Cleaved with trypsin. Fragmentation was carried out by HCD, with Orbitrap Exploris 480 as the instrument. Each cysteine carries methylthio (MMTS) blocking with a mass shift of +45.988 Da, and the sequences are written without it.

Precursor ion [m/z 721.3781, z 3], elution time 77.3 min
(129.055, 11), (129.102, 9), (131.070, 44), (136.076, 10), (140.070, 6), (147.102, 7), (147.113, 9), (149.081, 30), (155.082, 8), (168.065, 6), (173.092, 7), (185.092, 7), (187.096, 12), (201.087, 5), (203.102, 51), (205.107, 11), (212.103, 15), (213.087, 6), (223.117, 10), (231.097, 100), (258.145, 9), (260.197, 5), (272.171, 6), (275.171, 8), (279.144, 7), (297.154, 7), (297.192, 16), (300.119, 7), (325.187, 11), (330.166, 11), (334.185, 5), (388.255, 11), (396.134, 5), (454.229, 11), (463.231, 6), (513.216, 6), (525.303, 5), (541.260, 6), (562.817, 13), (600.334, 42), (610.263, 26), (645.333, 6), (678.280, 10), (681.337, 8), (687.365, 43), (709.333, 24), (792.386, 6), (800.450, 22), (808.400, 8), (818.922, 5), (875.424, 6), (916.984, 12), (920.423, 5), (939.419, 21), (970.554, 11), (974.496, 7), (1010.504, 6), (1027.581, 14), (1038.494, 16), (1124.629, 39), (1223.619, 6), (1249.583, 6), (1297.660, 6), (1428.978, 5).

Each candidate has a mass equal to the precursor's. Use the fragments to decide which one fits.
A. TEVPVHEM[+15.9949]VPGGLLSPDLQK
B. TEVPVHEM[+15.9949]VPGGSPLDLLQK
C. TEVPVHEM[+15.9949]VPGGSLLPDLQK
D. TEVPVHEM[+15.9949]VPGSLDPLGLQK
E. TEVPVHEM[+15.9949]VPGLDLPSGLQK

Option: A; peptide: TEVPVHEM[+15.9949]VPGGLLSPDLQK.

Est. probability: 0.99
Marked peaks:
y(1)-H2O: 129.102
y(1): 147.113
int. PG: 155.082
int. SP: 185.092
a(2): 203.102
int. PGG: 212.103
b(2)-H2O: 213.087
b(2): 231.097
y(2)-NH3: 258.145
y(2): 275.171
int. SPD: 300.119
int. PGGL: 325.187
b(3): 330.166
int. PVH: 334.185
y(3): 388.255
int. PDLQ: 454.229
int. PVHE: 463.231
int. VHEM[+15.9949]: 513.216
int. PGGLLS: 525.303
y(11)²⁺: 562.817
y(5): 600.334
int. PVHEM[+15.9949]: 610.263
b(6)-H2O: 645.333
y(6): 687.365
int. PVHEM[+15.9949]V: 709.333
b(7): 792.386
y(7): 800.450
y(15)²⁺: 818.922
b(8)-CH4SO: 875.424
y(17)²⁺: 916.984
b(8): 939.419
y(9): 970.554
b(9)-CH4SO: 974.496
y(10): 1027.581
b(9): 1038.494
y(11): 1124.629
b(12): 1249.583